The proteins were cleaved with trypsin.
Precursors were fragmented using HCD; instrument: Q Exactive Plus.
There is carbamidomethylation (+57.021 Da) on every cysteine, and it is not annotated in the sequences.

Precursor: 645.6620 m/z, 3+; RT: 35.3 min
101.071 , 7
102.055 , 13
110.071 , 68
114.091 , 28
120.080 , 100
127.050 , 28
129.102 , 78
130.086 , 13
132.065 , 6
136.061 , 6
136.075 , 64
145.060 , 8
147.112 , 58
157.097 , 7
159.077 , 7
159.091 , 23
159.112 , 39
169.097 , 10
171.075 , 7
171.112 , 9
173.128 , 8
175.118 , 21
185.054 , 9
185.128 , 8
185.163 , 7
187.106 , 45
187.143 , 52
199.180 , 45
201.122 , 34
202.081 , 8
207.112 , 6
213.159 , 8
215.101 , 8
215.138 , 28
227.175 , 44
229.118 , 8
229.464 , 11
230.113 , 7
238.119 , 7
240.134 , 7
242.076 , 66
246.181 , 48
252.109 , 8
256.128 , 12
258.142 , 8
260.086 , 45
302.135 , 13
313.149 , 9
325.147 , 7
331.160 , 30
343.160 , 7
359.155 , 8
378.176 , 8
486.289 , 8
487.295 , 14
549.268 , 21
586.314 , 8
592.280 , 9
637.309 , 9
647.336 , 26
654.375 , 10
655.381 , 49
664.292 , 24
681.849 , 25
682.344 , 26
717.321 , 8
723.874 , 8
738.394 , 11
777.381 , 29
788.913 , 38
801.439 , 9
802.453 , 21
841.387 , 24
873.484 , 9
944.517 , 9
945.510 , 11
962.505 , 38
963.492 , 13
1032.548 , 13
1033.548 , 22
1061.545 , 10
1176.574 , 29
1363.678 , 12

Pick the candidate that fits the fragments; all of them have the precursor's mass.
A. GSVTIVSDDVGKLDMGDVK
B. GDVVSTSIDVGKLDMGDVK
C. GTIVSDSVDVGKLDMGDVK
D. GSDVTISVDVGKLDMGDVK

Final answer: D, GSDVTISVDVGKLDMGDVK. Matched b and y ions per candidate: 9 for A, 8 for B, 10 for C and 14 for D.

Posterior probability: 99%
Assigned peaks:
y1: 147.11
y2: 246.18
y5: 549.27
y6: 664.29
y7: 777.38
y9: 962.51
y10: 1061.55
y11: 1176.57
y13^2: 681.85
y14^2: 738.39
y15^2: 788.91
b2: 145.06
b3: 260.09
b4: 359.16
y1-H2O: 129.10
y1-NH3: 130.09
b2-H2O: 127.05
b3-H2O: 242.08
a4: 331.16
internal-SDV: 302.14
y13^2 isotope: 682.34